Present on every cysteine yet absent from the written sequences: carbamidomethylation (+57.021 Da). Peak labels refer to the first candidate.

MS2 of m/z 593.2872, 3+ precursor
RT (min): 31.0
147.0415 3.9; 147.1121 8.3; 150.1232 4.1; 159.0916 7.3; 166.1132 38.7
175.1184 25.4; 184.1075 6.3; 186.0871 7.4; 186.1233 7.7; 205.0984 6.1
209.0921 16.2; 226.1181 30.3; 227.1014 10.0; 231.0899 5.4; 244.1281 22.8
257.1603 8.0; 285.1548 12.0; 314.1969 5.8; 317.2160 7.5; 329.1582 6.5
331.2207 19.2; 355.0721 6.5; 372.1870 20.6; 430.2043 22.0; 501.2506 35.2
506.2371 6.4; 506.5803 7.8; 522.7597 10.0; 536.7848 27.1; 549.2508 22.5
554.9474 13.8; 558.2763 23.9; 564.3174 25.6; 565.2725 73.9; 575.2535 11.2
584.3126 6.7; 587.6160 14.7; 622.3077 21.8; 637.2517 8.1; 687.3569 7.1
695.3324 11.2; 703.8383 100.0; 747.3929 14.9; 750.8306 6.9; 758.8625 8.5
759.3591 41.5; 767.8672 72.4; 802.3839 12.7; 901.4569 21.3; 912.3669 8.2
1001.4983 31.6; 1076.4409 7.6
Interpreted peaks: 703.8383 (y(11)^2+), 767.8672 (y(12)^2+), 759.3591 (y(12)-17^2+), 166.1132 (y(2)^2+), 226.1181 (b(2)-18), 175.1184 (y(1)), 558.2763 (y(9)^2+), 244.1281 (b(2)), 622.3077 (y(10)^2+), 372.1870 (b(3)), 331.2207 (y(2)), 587.6160 (parent-17^3+), 554.9474 (y(13)^3+), 695.3324 (y(11)-17^2+), 522.7597 (y(8)^2+), 227.1014 (b(2)-17), 758.8625 (y(12)-18^2+), 257.1603 (KQ internal), 159.0916 (immonium W), 329.1582 (GDR internal), 205.0984 (FG internal), 314.1969 (y(2)-17)
Candidate: DKQYQAHWAFGDRR
Reliability: 0.99
Runners-up: n/a
Mods: none
Calculated mass: 1776.8444 Da
Mass error: -2.6 ppm
Intensity explained: 54%
Cleavages seen: 8 of 13
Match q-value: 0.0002
Protein match: Proline dehydrogenase 1, mitochondrial (PRODH, O43272)
Taxon: Homo sapiens
Measured neutral mass: 1776.840 Da

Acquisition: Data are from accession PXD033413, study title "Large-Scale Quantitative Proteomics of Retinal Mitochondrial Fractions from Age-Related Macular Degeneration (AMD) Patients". The sample was taken from Homo sapiens. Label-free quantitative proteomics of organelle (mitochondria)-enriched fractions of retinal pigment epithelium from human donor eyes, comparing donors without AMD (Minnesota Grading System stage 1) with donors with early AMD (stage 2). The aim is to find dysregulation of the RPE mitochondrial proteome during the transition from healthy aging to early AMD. The sample: material: retinal pigment epithelium, organelle-enriched fraction; clinical group: no AMD (Minnesota Grading System stage 1). Proteolysis: trypsin. Data acquired on Orbitrap Fusion Lumos.